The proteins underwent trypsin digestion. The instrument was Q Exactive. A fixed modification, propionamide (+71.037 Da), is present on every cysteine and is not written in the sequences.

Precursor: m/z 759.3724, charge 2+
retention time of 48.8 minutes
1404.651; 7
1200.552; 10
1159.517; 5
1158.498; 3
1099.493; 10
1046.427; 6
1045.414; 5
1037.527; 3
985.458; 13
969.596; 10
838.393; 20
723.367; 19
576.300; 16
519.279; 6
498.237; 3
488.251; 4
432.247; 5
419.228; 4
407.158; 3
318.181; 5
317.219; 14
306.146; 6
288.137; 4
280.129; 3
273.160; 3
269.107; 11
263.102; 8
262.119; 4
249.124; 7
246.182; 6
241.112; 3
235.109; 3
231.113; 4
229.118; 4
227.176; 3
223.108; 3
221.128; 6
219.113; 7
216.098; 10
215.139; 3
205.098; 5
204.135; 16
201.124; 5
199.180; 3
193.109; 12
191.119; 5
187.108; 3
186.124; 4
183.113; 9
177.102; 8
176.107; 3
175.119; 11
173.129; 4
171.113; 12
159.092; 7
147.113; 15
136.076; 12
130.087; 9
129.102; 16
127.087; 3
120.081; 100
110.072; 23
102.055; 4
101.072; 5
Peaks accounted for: 147.113 y1 +K; 204.135 y2 +G; 317.219 y3 +L; 432.247 y4 +D; 519.279 y5 +S; 576.300 y6 +G; 723.367 y7 +F; 838.393 y8 +D; 985.458 y9 +F; 1200.552 y11 +TN; 1404.651 y13 +GF; 171.113 b2 +IG; 318.181 b3 +F; 419.228 b4 +T; 129.102 y1-18; 130.087 y1-17; 186.124 y2-18; 187.108 y2-17; 177.102 internal GF-28; 201.124 internal DL-28; 205.098 internal GF; 216.098 internal TN; 221.128 internal FT-28; 229.118 internal DL; 231.113 internal FT-18; 235.109 internal FD-28; 249.124 internal FT; 262.119 internal NF; 263.102 internal FD; 288.137 internal GFT-18; 306.146 internal GFT; 407.158 internal DFGS; 120.081 imm. F
ID: IGFTNFDFGSDLGK
How sure: 0.99
Alternatives: none in contention
PTMs: none
Elemental formula: C70H100N16O22
Calculated monoisotopic mass: 1516.7198 Da
Backbone bonds with an ion: 13 of 13
Observed mass: 1516.730 Da
Peptide ends: one end was not made by the enzyme